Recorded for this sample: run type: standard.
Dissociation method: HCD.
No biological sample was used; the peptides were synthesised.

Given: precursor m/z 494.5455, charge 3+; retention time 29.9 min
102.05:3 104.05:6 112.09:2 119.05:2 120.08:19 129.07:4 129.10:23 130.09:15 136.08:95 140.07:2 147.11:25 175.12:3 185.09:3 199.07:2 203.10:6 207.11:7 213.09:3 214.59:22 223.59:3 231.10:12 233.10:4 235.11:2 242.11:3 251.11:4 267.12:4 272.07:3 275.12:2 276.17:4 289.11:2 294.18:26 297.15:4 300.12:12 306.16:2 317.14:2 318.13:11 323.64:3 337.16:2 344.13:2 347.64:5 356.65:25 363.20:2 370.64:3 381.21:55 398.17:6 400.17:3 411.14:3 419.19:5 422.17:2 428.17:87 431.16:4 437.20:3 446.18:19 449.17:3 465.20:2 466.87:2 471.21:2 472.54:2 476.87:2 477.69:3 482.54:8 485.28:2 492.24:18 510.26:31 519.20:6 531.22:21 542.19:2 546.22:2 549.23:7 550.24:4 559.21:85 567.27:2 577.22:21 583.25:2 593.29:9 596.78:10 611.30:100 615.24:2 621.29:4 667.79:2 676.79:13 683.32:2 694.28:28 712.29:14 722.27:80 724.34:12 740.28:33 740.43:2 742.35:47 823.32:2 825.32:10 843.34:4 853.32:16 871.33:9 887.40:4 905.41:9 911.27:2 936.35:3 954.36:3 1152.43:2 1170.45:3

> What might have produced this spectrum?
EC(cam)RMYMTESFK
Confidence: 0.99

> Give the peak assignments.
| m/z | ion |
|---|---|
| 102.05 | a1 |
| 104.05 | imm(M) |
| 112.09 | imm(R-NH3) |
| 120.08 | imm(F) |
| 129.10 | y1-H2O |
| 130.09 | y1-NH3 |
| 136.08 | imm(Y) |
| 147.11 | y1 |
| 203.10 | int. TE-CO |
| 207.11 | int. SF-CO |
| 213.09 | int. TE-H2O |
| 214.59 | b3-H2O 2+ |
| 223.59 | b3 2+ |
| 231.10 | int. TE |
| 233.10 | int. MT |
| 235.11 | int. SF |
| 272.07 | b2-H2O |
| 276.17 | y2-H2O |
| 289.11 | b4 2+ |
| 294.18 | y2 |
| 297.15 | y5-H2O 2+ |
| 300.12 | int. TES-H2O |
| 306.16 | y5 2+ |
| 318.13 | int. TES |
| 363.20 | y3-H2O |
| 370.64 | b5 2+ |
| 381.21 | y3 |
| 428.17 | b3-H2O |
| 446.18 | b3 |
| 449.17 | int. MTES |
| 465.20 | int. TESF |
| 477.69 | b7-H2O 2+ |
| 492.24 | y4-H2O |
| 510.26 | y4 |
| 549.23 | a4 |
| 559.21 | b4-H2O |
| 577.22 | b4 |
| 593.29 | y5-H2O |
| 596.78 | y9 2+ |
| 611.30 | y5 |
| 667.79 | y10-H2O 2+ |
| 676.79 | y10 2+ |
| 712.29 | a5 |
| 722.27 | b5-H2O |
| 724.34 | y6-H2O |
| 740.28 | b5 |
| 742.35 | y6 |
| 853.32 | b6-H2O |
| 871.33 | b6 |
| 887.40 | y7-H2O |
| 905.41 | y7 |
| 954.36 | b7-H2O |

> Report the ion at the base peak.
The peak at m/z 611.30 is assigned to y5, which represents the last 5 residues (TESFK), charge 1+.